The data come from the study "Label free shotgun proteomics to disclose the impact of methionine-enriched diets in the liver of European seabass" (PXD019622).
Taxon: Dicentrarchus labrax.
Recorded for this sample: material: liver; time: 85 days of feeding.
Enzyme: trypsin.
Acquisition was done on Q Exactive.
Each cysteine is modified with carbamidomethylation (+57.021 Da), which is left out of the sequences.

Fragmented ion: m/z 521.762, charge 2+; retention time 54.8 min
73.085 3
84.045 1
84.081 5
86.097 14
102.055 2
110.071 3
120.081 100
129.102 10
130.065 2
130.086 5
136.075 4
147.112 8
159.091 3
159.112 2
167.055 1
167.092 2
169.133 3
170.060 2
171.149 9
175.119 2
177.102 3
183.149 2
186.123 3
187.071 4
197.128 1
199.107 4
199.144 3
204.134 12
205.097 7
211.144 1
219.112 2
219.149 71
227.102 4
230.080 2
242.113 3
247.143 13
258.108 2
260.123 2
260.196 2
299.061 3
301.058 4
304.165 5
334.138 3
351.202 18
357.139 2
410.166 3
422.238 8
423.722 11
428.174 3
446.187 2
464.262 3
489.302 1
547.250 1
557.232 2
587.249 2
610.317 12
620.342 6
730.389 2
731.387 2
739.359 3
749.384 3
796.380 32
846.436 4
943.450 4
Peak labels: y1 (147.11), y2 (204.13), y3 (351.20), y4 (422.24), y6 (610.32), y7 (739.36), y8 (796.38), y9 (943.45), b2 (247.14), b3 (304.17), y1-H2O (129.10), y1-NH3 (130.09), y2-H2O (186.12), a2 (219.15), int FG-CO (177.10), int GE (187.07), int FG (205.10), int AF (219.11), int STA-H2O (242.11), int STA (260.12), int FGE (334.14), imm E-H2O (84.05), imm K-NH3 (84.08), imm E (102.06), imm F (120.08)
Proposed peptide: VFGESTAFGK (0.99)
Formula: C48H71N11O15
Calculated monoisotopic mass: 1041.5131 Da
Backbone bonds with an ion: 8 of 9
Neutral mass: 1041.509 Da